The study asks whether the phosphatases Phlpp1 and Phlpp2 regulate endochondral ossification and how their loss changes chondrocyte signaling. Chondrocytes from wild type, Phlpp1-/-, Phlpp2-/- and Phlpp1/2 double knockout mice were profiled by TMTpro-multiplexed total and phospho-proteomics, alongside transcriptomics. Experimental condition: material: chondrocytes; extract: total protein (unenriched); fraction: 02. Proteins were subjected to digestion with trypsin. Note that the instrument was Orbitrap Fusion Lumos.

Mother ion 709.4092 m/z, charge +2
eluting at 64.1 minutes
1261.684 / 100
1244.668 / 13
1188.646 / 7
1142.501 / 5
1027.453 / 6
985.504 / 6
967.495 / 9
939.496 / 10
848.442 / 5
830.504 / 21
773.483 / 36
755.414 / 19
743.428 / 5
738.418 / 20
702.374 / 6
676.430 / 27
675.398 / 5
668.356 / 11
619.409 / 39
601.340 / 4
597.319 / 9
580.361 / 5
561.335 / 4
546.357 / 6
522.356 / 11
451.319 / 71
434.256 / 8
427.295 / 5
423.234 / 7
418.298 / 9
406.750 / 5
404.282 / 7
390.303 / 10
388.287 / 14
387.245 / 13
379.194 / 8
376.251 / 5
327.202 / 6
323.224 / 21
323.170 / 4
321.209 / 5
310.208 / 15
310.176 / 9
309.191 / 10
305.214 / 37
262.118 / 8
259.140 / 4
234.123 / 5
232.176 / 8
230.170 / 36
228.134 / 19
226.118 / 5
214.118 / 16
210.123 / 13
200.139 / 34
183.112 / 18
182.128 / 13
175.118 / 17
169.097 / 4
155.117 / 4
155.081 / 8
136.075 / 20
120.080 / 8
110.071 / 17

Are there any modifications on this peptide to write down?
Yes; a TMTpro tag on K11.

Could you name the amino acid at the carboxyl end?
K, lysine.

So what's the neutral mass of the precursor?
In daltons, 1416.804, from (m/z − 1.00728) × 2.

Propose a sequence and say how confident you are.
QVVNFGPGPAK[+304.2071], very high

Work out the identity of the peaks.
imm(F) at 120.08, a2 at 200.14, b2-H2O at 210.12, int(GPA) at 226.12, b2 at 228.13, tag ion at 305.21, b3-H2O at 309.19, b3-NH3 at 310.18, int(PGPA) at 323.17, b3 at 327.20, y5^2 at 387.25, b4-H2O at 423.23, y1 at 451.32, y2 at 522.36, y3 at 619.41, y4 at 676.43, y5 at 773.48, y6 at 830.50, a10 at 939.50, b10 at 967.50

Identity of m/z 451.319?
At m/z 451.319 the ion is y1, which denotes the last residue (K), charge 1+.